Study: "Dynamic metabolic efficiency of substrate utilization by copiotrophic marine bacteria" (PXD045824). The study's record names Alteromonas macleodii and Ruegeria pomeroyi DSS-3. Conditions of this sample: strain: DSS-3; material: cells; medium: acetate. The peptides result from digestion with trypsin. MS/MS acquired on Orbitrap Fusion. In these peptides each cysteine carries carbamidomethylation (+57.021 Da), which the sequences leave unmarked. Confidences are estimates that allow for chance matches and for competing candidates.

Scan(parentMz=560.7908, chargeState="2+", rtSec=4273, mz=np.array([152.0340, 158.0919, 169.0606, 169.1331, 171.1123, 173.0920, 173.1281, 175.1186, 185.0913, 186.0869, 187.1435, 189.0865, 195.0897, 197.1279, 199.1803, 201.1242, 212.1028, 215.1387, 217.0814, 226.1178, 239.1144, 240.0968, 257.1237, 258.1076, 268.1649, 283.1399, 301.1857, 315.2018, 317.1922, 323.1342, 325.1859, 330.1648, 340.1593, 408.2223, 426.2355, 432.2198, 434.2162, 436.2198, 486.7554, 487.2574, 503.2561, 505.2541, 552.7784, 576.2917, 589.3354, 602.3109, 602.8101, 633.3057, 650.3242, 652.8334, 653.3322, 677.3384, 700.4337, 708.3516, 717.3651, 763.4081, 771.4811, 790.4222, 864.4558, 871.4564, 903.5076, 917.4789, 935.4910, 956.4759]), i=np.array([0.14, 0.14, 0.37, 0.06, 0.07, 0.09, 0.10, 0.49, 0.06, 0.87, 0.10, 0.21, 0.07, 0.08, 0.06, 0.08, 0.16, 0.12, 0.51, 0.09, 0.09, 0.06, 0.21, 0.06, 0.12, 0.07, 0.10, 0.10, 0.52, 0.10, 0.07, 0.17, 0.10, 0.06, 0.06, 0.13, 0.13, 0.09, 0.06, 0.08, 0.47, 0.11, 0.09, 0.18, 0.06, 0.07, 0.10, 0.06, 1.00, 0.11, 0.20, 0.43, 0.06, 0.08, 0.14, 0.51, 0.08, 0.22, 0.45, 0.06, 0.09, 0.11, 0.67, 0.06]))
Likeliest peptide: GQATLFADAAR
Est. probability: 99%
Could also be: none close
Elemental formula: C48H77N15O16
Calculated monoisotopic mass: 1119.5673 Da
Mass error: -0.2 ppm
Bond coverage: 8 of 10
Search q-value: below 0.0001
Species: Ruegeria pomeroyi
Neutral mass: 1119.567 Da
Order not shown by the fragments: G1-Q2
Peak assignments:
* 650.3242 = y6
* 186.0869 = b2
* 935.4910 = y9
* 317.1922 = y3
* 763.4081 = y7
* 175.1186 = y1
* 503.2561 = y5
* 864.4558 = y8
* 169.0606 = b2-NH3
* 257.1237 = b3
* 158.0919 = a2
* 432.2198 = y4
* 215.1387 = TL internal
* 917.4789 = y9-H2O
* 340.1593 = b4-H2O
* 187.1435 = TL-CO internal
* 239.1144 = b3-H2O
* 173.0920 = AT internal
* 197.1279 = TL-H2O internal
* 240.0968 = b3-NH3
* 258.1076 = ADA internal